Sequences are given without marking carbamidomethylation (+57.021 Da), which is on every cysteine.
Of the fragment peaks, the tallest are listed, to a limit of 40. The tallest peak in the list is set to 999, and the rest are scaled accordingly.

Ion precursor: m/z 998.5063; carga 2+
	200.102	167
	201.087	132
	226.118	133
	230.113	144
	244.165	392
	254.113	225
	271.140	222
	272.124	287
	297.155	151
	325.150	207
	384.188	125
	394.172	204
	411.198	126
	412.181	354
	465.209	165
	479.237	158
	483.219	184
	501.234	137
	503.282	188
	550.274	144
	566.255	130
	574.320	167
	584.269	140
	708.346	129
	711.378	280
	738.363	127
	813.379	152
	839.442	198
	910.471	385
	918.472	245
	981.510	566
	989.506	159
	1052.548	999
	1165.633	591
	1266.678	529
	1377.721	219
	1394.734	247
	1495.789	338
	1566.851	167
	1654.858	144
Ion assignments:
- 1052.548: y11
- 1165.633: y12
- 981.510: y10
- 1266.678: y13
- 244.165: y2
- 910.471: y9
- 412.181: b5-H2O
- 1495.789: y15
- 272.124: b3
- 711.378: y7
- 1394.734: y14
- 254.113: b3-H2O
- 271.140: internal-AAQ
- 1377.721: y14-NH3
- 325.150: b4-H2O
- 839.442: y8
- 503.282: y5
- 483.219: b6-H2O
- 200.102: internal-AQ
- 574.320: y6
- 989.506: precursor-H2O 2+
- 813.379: b9-H2O
- 230.113: internal-TQ
- 584.269: b7-H2O
- 501.234: b6
- 201.087: b2
- 738.363: b16-H2O 2+
Best hit: Q(+0.98)AAASATQTIAAAQHAASTPK
ID confidence: 99%
Modified residues: deamidation on Q1 | Formula: C83H138N26O31 | Monoisotopic mass: 1995.0021 Da | Mass error: -2.0 ppm | Intensity explained: 79% | Organism: Homo sapiens | Neutral mass: 1994.998 Da

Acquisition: The sample was prepared from Homo sapiens. Experimental condition: clinical group: histologically normal; time: adult; material: platelets; extract: SDS-PAGE gel protein fractionation; method: gel fractionation, LTQ Orbitrap Elite; fraction: 05. Enzymatic digestion was performed using trypsin. MS2 fragmentation method: HCD.